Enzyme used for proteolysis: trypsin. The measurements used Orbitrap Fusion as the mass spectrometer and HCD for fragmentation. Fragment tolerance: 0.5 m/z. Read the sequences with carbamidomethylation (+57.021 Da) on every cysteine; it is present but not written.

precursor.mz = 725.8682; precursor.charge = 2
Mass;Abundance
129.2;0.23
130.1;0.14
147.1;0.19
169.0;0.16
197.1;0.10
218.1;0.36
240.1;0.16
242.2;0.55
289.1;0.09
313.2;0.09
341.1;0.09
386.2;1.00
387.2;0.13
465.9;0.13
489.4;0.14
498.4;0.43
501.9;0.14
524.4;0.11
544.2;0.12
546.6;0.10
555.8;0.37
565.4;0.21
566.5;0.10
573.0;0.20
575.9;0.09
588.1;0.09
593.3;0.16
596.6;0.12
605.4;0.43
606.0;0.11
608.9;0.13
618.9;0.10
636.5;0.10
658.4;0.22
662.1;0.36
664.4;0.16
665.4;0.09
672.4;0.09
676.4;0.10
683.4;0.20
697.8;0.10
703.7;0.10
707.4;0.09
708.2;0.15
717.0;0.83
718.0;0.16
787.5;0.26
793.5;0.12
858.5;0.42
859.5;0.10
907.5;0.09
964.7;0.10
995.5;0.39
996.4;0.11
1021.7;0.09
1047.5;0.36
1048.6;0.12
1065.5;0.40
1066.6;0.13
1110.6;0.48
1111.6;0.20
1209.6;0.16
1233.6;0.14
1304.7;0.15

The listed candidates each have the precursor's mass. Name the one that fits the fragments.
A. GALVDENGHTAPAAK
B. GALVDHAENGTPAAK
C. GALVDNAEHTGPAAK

Option: B; peptide: GALVDHAENGTPAAK.

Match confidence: 99%
Peak assignments: 129.2: b2 or y1-H2O, 147.1: y1, 218.1: y2, 242.2: b3, 289.1: y3, 313.2: a4, 341.1: b4, 386.2: y4, 387.2: y4 isotope, 498.4: y10 2+, 544.2: y6, 555.8: y11 2+, 565.4: a6, 593.3: b6, 605.4: y12 2+, 658.4: y7, 662.1: y13 2+, 664.4: b7, 665.4: b7 isotope, 717.0: precursor-H2O 2+, 787.5: y8, 793.5: b8, 858.5: y9, 859.5: y9 isotope, 907.5: b9, 995.5: y10, 996.4: y10 isotope, 1047.5: b11-H2O, 1048.6: b11-H2O isotope, 1065.5: b11, 1066.6: b11 isotope, 1110.6: y11, 1111.6: y11 isotope, 1209.6: y12, 1233.6: b13, 1304.7: b14 or y13-H2O